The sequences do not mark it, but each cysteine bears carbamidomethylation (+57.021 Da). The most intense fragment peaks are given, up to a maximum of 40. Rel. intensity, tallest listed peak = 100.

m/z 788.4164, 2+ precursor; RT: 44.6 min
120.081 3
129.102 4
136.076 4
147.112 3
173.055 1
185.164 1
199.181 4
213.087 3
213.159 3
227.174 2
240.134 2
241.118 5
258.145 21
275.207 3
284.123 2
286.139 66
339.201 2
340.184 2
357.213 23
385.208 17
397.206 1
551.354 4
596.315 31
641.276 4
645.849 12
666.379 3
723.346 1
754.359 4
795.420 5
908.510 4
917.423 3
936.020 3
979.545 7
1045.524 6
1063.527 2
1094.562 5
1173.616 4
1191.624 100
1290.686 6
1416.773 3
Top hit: N[+0.9840]GIVPDAIEDIYKK, probability 98%
Mods: deamidation on N1; Formula: C71H114N16O24; Explained intensity: 89%; Bonds covered: 11 of 13; Source protein: Large ribosomal subunit protein uL18 (NEZAVI_LOCUS10697, A0A9P0HGZ5); Protein positions: 229-242; Species: Nezara viridula; Precursor neutral mass: 1574.818 Da
Ion assignments:
129.10  y1-H2O
136.08  imm. Y
147.11  y1
173.06  b2
185.16  internal-IV-CO
213.09  internal-PD
213.16  internal-IV
258.15  a3
275.21  y2
284.12  internal-PDA
286.14  b3
357.21  a4
385.21  b4
397.21  internal-PDAI
551.35  y4
596.32  y10++
641.28  internal-PDAIED
645.85  y11++
666.38  y5
795.42  y6
908.51  y7
979.55  y8
1094.56  y9
1173.62  y10-H2O
1191.62  y10
1290.69  y11

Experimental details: The biological material was derived from Nezara viridula. Digest: trypsin. The measurements were made on Q Exactive Plus.